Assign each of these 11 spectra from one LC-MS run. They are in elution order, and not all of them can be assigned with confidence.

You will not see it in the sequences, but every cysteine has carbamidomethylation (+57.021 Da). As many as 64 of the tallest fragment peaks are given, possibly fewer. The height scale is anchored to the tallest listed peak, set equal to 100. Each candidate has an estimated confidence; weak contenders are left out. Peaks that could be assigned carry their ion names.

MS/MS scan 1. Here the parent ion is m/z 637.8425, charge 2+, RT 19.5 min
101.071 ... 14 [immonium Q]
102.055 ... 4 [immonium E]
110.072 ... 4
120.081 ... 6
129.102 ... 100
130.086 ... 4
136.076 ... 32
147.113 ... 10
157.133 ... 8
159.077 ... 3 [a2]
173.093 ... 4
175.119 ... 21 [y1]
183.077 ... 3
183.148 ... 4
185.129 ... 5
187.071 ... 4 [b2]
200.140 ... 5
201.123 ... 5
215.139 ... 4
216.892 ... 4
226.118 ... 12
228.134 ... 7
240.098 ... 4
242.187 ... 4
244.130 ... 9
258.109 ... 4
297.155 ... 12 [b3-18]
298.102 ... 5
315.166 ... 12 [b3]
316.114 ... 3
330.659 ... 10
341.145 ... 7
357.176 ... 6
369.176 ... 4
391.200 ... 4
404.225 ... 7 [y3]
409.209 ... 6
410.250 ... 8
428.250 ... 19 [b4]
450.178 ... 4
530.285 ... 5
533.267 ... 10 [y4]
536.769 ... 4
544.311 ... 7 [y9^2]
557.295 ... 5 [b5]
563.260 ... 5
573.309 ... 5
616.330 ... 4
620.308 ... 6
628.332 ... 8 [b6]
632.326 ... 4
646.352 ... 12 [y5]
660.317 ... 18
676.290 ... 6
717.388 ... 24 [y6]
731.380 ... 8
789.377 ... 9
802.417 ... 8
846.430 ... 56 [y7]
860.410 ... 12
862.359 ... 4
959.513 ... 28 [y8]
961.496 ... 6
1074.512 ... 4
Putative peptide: ADKIEAIETQR selected as M+1
Estimated confidence: 99%
Formula: C53H92N16O20; Order not shown by the fragments: A1-D2, T9-Q10

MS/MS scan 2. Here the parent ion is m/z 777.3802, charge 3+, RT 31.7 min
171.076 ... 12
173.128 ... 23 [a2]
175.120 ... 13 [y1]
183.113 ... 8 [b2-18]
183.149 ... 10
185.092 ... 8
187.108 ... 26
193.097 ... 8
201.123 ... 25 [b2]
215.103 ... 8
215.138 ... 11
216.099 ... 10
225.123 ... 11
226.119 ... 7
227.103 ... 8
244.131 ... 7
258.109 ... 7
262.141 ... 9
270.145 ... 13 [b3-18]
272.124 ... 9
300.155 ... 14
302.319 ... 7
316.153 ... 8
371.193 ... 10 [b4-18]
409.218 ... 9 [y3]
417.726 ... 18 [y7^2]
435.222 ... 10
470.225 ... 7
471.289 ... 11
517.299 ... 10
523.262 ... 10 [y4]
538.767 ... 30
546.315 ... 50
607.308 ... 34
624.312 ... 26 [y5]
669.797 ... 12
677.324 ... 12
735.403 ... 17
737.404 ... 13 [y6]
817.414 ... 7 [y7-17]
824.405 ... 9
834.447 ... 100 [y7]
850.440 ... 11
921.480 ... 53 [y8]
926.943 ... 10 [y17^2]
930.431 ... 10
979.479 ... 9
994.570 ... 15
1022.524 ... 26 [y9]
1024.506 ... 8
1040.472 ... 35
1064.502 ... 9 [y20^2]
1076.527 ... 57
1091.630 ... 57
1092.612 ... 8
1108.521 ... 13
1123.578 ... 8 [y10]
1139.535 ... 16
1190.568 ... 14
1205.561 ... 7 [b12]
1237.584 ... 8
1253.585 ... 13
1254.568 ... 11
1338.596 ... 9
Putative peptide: LSSTSPDKGSMNTTSPLTNSFR selected as M+2
Estimated confidence: 99%
Formula: C96H158N28O37S; Order not shown by the fragments: L1-S2, S3-S5, P6-N12, S20-F21

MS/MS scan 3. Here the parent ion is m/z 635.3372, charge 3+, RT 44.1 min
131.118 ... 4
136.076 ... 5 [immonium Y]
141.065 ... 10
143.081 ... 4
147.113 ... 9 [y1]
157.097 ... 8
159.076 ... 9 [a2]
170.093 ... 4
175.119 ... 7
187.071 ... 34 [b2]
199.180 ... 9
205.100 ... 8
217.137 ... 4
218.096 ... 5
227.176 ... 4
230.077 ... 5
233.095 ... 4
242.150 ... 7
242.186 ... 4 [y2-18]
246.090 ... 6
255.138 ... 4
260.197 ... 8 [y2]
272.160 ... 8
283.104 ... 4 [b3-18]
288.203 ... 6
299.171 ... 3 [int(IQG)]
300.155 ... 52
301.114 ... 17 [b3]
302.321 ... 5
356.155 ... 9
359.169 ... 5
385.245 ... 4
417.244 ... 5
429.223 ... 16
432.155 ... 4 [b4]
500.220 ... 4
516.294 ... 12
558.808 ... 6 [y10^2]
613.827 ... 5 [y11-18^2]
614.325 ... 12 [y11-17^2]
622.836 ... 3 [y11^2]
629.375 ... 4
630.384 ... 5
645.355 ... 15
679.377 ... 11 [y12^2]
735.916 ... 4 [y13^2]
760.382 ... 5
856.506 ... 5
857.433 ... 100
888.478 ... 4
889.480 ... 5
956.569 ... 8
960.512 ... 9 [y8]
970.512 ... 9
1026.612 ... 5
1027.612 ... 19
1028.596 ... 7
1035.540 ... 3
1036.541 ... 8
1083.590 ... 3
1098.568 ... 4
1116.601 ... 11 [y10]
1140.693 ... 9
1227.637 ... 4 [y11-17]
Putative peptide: ADNMIIQGVGHYETILK selected as M+2
Estimated confidence: 99%
Formula: C84H136N22O26S; Order not shown by the fragments: A1-D2, G8-V9, G10-I15

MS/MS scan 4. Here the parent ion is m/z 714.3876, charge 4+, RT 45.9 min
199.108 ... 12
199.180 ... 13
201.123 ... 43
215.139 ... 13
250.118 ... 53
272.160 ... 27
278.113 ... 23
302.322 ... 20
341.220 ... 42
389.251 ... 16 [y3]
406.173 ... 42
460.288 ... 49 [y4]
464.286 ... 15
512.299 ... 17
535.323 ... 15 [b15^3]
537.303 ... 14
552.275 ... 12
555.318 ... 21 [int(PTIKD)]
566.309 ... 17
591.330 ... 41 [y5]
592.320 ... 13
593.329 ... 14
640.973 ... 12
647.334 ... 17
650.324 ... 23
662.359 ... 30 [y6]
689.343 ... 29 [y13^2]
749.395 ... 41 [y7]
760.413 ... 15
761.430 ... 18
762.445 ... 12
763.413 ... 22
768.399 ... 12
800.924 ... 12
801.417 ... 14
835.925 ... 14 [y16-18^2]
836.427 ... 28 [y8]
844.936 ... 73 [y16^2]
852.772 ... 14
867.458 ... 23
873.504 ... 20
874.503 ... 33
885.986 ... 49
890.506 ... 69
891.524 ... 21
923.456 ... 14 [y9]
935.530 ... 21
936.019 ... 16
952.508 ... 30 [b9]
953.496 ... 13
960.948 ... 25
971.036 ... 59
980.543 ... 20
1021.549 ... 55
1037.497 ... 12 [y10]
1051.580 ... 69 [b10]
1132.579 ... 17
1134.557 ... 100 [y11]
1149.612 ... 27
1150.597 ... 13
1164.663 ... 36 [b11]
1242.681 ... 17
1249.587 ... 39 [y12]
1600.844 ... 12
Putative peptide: LALTTLSHDVLPTIKDPNSSSAMAITR selected as M+2
Estimated confidence: 99%
Formula: C123H210N34O41S; Order not shown by the fragments: L1-D9, P12-I14, I25-R27

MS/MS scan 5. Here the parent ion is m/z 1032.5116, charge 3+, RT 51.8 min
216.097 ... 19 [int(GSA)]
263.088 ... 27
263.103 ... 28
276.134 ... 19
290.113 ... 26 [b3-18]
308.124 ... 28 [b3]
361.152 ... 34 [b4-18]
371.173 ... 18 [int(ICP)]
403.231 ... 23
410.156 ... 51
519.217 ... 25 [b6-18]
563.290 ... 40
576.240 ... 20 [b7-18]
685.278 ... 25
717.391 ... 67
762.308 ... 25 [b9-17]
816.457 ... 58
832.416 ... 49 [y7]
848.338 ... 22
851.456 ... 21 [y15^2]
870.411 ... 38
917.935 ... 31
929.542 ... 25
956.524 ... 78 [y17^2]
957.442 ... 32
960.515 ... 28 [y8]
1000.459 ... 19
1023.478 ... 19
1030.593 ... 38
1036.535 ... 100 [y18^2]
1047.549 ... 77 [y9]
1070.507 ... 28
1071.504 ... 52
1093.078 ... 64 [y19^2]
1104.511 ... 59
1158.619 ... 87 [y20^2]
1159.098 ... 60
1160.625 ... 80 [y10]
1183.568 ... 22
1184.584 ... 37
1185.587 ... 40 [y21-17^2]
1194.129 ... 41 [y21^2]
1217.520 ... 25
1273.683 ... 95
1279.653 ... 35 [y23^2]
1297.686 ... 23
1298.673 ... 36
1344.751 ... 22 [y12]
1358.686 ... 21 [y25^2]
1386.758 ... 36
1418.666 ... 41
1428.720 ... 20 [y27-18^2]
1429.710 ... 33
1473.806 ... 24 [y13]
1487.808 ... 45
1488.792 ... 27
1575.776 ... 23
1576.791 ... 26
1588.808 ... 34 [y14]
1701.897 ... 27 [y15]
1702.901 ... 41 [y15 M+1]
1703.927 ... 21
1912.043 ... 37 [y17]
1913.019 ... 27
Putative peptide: YGSAGTGNAMICPILDEAILSKNEAEITR selected as M+1
Estimated confidence: 99%
Formula: C131H216N36O46S2; Order not shown by the fragments: Y1-S3, G5-T6, G7-N8, P13-I14, A18-I19, N23-R29

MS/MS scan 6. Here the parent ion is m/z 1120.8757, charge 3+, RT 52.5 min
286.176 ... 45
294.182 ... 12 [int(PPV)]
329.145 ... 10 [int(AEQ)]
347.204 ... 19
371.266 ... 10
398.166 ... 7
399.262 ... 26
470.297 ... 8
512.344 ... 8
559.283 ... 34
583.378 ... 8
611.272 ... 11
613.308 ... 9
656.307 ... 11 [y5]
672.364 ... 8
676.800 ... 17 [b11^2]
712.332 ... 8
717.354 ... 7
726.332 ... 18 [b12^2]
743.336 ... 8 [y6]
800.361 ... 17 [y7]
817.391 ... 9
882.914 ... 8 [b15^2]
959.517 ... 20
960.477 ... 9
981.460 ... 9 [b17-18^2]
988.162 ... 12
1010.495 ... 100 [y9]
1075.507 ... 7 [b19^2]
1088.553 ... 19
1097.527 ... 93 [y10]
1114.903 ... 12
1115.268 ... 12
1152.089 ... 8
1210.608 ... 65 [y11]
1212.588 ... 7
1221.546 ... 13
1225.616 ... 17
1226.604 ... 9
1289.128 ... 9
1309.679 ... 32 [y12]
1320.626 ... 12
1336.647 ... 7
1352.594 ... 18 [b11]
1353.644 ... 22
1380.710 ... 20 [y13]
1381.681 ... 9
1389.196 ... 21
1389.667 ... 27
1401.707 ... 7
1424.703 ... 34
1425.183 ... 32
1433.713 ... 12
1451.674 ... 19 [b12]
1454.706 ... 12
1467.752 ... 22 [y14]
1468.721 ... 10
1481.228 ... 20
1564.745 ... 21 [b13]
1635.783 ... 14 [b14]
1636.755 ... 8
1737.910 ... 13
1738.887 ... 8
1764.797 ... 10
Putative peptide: MPPVRPEWDEDVIAEQSAVLSPLGSSQYMK selected as M+1
Estimated confidence: 80%
Competing matches: MPPVRPEWDEDVIAEQ[Deamidated]SAVLSPLGSSQYMK 10%
A deamidated peptide is hard to tell from a heavier isotope of the unmodified one.

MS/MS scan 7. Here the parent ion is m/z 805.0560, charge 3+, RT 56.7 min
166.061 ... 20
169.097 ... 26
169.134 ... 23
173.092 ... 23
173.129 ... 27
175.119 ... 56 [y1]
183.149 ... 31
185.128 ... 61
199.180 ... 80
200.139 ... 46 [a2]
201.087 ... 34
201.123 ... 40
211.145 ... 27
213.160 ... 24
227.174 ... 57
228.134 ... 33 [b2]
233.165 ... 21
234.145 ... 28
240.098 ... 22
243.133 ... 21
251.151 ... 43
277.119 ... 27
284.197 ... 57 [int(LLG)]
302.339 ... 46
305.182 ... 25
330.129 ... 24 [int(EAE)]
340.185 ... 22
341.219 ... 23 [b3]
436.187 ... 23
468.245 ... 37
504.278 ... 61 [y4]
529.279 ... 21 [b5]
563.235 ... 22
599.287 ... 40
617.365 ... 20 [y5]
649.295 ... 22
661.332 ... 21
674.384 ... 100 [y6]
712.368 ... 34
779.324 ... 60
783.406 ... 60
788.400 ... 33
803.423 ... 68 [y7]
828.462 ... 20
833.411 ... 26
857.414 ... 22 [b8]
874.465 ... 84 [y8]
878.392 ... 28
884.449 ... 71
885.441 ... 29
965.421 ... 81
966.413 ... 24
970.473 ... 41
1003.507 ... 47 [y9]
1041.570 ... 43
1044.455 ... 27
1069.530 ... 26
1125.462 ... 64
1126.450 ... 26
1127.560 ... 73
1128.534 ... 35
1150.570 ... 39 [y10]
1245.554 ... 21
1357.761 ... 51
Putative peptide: NLLGMQEAM[Oxidation]EQFEAEGITVER selected as M+2
Estimated confidence: 85%
Formula: C101H163N27O37S2; From protein: Uncharacterized protein (QR46_3390, A0A132NRI1); Position in protein: 631-651; Taxon: Giardia duodenalis; Order not shown by the fragments: N1-L2, G4-M5, Q6-A8, M9-Q11, T18-E20

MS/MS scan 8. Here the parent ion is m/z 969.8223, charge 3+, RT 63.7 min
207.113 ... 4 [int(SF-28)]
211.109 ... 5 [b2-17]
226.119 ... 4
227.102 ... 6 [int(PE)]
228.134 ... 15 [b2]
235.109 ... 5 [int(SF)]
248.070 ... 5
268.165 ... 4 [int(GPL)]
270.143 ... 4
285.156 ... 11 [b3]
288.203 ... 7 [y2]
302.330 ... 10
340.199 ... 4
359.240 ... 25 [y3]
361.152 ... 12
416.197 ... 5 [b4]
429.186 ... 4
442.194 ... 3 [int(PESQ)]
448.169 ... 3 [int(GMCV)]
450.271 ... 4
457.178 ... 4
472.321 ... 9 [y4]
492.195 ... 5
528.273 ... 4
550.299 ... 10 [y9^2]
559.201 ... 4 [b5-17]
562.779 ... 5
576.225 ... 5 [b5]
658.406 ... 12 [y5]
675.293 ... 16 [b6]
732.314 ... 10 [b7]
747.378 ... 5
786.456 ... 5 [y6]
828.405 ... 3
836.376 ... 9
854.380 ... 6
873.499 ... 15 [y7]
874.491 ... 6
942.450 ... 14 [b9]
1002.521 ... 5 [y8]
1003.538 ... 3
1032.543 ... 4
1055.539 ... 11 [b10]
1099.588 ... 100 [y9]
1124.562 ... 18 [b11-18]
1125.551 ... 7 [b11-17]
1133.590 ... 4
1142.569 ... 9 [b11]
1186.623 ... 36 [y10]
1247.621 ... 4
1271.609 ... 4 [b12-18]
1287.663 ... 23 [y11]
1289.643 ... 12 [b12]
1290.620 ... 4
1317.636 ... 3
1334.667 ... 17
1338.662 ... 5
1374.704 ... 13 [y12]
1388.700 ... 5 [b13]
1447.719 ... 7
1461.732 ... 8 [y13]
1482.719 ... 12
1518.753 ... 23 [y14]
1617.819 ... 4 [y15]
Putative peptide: VQGMCVGPLLSFVGSSTSPESQWIALR selected as M+1
Estimated confidence: 99%
Formula: C128H204N34O39S2; From protein: Beta adaptin (QR46_1580, A0A132NWF1); Position in protein: 297-323; Taxon: Giardia duodenalis; Order not shown by the fragments: V1-Q2, P8-L9, L26-R27

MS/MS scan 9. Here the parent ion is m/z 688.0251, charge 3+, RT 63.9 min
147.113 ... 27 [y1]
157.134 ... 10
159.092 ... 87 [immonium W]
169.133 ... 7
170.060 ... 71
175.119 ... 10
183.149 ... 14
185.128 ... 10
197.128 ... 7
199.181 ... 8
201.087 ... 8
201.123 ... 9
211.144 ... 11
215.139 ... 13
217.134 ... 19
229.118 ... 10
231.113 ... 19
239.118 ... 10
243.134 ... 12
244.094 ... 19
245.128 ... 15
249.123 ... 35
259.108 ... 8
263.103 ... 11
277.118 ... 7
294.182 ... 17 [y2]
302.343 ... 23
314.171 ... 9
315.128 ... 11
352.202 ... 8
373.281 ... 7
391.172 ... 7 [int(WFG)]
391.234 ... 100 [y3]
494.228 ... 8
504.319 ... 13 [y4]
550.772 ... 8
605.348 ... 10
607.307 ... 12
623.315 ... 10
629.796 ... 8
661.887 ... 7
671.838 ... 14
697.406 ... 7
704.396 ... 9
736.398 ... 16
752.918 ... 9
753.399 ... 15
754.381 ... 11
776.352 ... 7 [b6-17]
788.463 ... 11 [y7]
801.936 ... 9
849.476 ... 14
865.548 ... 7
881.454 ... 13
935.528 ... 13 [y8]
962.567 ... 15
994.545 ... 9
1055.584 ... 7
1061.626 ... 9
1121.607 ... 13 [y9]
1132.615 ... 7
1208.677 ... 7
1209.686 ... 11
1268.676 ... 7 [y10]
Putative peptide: WPIMQHFWFGNIIPFK selected as M+1
Estimated confidence: 98%
Formula: C105H141N23O19S; From protein: Serine/threonine-protein phosphatase 2A activator (QR46_4460, A0A132NPA2); Position in protein: 310-325; Taxon: Giardia duodenalis; Order not shown by the fragments: W1-H6, G10-I12

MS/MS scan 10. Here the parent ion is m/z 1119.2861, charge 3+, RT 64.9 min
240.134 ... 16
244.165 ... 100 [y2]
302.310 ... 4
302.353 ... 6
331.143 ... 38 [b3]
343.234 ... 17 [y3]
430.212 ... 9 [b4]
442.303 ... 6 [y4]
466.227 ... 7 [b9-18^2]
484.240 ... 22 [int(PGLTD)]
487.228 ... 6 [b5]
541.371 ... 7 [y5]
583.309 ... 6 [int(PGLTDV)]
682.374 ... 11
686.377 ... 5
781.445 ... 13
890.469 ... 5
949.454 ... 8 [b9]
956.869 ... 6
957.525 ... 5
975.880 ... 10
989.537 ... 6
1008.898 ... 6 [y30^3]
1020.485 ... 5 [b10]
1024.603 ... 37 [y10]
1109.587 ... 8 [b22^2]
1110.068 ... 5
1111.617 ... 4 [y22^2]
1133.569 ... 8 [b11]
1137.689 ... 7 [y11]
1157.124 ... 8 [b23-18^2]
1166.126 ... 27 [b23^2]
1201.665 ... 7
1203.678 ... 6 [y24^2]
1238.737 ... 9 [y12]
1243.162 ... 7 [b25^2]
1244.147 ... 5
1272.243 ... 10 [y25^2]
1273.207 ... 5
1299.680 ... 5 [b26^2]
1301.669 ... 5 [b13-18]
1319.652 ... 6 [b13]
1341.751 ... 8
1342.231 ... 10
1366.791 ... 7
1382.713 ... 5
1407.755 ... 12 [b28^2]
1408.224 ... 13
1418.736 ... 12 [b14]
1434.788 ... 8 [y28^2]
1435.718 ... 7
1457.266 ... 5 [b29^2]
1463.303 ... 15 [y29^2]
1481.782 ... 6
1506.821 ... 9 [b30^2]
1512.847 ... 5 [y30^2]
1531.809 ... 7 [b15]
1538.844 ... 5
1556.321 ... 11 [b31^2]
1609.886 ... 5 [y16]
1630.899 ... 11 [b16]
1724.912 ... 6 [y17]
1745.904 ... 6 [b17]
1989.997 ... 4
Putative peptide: GCIVGPDLHALSVVLVDAGDKTLPGLTDVVVPK selected as M+1
Estimated confidence: 99%
Formula: C150H252N38O46S; From protein: 40S ribosomal protein S6 (QR46_2617, A0A132NTI8); Position in protein: 105-137; Taxon: Giardia duodenalis; Order not shown by the fragments: G1-I3, P6-L8, S12-V13, A18-K21, P24-G25, T27-D28, P32-K33

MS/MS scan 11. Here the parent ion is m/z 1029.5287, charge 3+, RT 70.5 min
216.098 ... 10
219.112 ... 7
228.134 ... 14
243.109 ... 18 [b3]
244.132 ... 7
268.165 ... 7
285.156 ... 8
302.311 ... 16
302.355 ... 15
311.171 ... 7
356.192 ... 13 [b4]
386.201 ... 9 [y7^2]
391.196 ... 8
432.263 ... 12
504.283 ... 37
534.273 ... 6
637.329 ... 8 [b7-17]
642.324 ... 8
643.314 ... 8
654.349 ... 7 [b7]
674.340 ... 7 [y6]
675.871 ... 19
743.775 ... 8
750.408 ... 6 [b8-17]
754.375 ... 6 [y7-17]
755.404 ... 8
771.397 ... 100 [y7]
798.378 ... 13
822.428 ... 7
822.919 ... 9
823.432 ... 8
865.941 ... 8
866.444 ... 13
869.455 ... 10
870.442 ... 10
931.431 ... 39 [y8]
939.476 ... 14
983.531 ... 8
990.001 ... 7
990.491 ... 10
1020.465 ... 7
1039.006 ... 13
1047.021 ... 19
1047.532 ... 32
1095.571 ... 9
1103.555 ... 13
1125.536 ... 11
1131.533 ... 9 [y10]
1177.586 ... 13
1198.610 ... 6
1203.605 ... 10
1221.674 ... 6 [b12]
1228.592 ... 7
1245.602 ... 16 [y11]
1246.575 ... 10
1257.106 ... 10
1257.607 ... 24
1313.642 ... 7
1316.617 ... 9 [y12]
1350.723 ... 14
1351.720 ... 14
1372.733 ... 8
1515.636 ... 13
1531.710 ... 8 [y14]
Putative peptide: GNALLNALQQVVSVFSQANTVCPPTSNQK selected as M+1
Estimated confidence: 85%
Formula: C132H217N39O44S; Order not shown by the fragments: G1-A3, L5-A7, L8-V12, S13-F15, S16-Q17, T20-V21, P24-K29

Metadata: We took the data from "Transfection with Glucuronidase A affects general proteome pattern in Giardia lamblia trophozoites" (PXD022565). Sampled organism(s): Giardia duodenalis assemblage B. Experimental condition: strain: WBC6; material: trophozoites; genotype: wild type (untransfected); medium: modified TYI-S-33. Proteolysis was carried out with trypsin. Note that the data were acquired on Q Exactive HF with HCD fragmentation.